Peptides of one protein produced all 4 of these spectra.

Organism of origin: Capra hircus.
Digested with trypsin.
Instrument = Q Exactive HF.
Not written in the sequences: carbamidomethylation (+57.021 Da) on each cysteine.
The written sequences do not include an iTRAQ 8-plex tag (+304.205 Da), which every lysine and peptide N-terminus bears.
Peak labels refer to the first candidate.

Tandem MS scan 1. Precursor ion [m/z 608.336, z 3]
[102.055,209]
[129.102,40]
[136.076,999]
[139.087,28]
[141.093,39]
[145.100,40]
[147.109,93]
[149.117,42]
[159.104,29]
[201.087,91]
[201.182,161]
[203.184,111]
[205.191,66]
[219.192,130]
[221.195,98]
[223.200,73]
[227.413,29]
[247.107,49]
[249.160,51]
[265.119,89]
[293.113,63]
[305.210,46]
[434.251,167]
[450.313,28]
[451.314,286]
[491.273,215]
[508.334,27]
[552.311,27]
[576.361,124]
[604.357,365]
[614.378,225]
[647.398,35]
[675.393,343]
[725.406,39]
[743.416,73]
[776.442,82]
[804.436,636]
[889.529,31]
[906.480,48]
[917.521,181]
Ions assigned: y_1 = 451.314 | y_2 = 614.378 | y_3 = 743.416 | y_4 = 906.480 | b_1 = 434.251 | b_2 = 491.273 | b_3 = 604.357 | b_4 = 675.393 | b_5 = 804.436 | b_6 = 917.521 | y_3-18 = 725.406 | a_3 = 576.361 | a_4 = 647.398 | a_5 = 776.442 | a_6 = 889.529 | AE internal = 201.087 | YE internal = 293.113 | immonium E = 102.055 | immonium Y = 136.076 | tag ion = 305.210
Interpretation: EGLAELYEYK
Confidence: 99%

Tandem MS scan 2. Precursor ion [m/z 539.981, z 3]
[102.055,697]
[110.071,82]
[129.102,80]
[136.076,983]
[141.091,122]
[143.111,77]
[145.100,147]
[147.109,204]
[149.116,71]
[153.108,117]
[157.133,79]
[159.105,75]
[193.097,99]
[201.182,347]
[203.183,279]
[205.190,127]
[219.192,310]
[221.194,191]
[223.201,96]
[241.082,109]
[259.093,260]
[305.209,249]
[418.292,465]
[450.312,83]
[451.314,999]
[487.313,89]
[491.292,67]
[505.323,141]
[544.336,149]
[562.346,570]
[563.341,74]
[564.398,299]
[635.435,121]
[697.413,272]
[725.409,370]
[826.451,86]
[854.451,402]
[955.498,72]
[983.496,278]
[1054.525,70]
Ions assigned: y_1 = 451.314 | y_2 = 564.398 | y_3 = 635.435 | b_1 = 418.292 | b_2 = 505.323 | b_3 = 562.346 | b_4 = 725.409 | b_5 = 854.451 | b_6 = 983.496 | b_7 = 1054.525 | b_2-18 = 487.313 | b_3-18 = 544.336 | a_4 = 697.413 | a_5 = 826.451 | a_6 = 955.498 | immonium E = 102.055 | immonium Y = 136.076 | tag ion = 305.209
Interpretation: LSGYEEALK
Confidence: 99%

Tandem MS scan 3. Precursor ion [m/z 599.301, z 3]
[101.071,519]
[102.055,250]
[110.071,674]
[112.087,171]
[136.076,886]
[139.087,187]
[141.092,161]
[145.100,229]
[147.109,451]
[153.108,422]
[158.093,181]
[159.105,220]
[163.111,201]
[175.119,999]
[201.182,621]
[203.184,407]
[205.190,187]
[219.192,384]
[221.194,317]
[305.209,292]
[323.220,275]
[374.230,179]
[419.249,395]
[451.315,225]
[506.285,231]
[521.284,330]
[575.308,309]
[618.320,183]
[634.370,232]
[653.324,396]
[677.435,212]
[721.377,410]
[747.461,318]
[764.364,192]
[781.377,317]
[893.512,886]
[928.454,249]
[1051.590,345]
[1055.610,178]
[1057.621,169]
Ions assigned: y_1 = 175.119 | y_5 = 653.324 | y_6 = 781.377 | y_7 = 928.454 | b_1 = 419.249 | b_2 = 506.285 | b_4 = 721.377 | y_1-17 = 158.093 | y_6-17 = 764.364 | b_3-18 = 575.308 | immonium Q = 101.071 | immonium E = 102.055 | immonium R-17 = 112.087 | immonium Y = 136.076
Interpretation: NSSQFFQSYVER
Confidence: 99%

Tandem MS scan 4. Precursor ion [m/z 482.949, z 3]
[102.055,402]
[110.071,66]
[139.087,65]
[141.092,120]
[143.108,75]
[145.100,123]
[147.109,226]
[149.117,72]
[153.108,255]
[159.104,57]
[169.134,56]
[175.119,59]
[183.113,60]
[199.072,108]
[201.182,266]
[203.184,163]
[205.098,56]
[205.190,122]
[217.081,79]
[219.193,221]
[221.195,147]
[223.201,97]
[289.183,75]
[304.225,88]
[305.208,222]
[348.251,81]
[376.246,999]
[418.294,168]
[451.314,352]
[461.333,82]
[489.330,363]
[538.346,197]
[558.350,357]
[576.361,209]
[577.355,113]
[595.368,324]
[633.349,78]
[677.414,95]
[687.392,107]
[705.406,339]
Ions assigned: y_1 = 451.314 | y_2 = 538.346 | y_3 = 595.368 | b_1 = 376.246 | b_2 = 489.330 | b_3 = 576.361 | b_4 = 705.406 | y_3-18 = 577.355 | y_3-18^2+ = 289.183 | b_3-18 = 558.350 | b_4-18 = 687.392 | a_1 = 348.251 | a_2 = 461.333 | SE internal = 217.081 | immonium E = 102.055 | tag ion = 305.208
Interpretation: ALSEFGSK
Confidence: 99%

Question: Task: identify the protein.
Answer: Cytoskeleton-associated protein 5 (CKAP5, A0A8C2S3Q1).